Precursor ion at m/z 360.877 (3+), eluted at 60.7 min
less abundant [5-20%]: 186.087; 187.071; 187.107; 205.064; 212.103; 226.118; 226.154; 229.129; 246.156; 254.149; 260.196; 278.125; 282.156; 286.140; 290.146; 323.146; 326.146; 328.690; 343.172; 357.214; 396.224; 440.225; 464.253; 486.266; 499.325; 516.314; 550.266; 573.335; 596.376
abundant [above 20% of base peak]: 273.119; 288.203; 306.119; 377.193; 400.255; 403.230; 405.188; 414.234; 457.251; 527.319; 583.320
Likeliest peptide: GLKDLPPNAR
Estimated confidence: 90%
Modified residues: none; Calculated mass: 1079.6087 Da; Bond coverage: 4 of 9; Protein's organism: Chlorobaculum tepidum
Ions assigned: 229.129: y4^2 | 246.156: y2 | 343.172: y3-17 | 357.214: internal-LKD | 396.224: b4-18 | 414.234: b4 | 440.225: y4-17 | 457.251: y4 | 499.325: a5 | 527.319: b5

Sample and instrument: The sample was obtained from Chlorobaculum tepidum TLS. Recorded for this sample: material: whole cell lysate; time: 40 hours post incubation. The protein sample was treated with trypsin for digestion. Fragmentation technique: HCD.